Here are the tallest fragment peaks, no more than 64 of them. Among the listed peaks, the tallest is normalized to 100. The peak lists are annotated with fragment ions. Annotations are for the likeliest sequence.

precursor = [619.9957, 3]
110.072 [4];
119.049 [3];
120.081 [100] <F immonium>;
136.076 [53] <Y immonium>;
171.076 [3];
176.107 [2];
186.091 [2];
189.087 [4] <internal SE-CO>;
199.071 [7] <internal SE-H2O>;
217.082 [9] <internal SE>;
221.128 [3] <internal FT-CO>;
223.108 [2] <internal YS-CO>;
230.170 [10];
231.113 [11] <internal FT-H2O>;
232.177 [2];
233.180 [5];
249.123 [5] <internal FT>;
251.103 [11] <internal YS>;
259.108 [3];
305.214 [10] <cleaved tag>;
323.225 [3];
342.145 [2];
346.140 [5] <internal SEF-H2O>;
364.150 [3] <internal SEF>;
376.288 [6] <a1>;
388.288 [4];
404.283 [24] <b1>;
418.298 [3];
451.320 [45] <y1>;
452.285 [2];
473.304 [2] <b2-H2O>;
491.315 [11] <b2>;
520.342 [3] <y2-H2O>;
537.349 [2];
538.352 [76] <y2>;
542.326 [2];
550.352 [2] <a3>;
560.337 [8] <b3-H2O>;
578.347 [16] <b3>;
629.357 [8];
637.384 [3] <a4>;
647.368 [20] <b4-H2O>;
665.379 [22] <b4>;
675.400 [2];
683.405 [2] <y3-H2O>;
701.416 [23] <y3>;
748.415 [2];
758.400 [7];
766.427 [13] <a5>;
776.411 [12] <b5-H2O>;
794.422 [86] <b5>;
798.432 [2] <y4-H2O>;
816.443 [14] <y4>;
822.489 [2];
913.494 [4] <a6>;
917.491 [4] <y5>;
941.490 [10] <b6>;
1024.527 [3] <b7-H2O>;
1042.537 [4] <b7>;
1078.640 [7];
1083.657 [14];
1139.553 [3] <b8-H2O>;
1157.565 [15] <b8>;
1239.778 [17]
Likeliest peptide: (+304.21)-VSSSEFTDYSK(+304.21) (99%)
Calculated mass: 1856.9653 Da
Explained intensity: 86%
Bond coverage: 10 of 10
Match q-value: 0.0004
Species: Python bivittatus
Precursor neutral mass: 1856.965 Da
Order not fixed by the main ion series: none

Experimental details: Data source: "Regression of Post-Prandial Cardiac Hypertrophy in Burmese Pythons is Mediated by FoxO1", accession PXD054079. Organism of origin: Python bivittatus. Experimental condition: material: heart ventricle tissue; mixed: pooled feeding timepoints (TMT multiplex). enzyme=trypsin. Instrument: Q Exactive HF-X. The peak lists were processed by MaxQuant, which moves fragments of known charge to their 1+ m/z.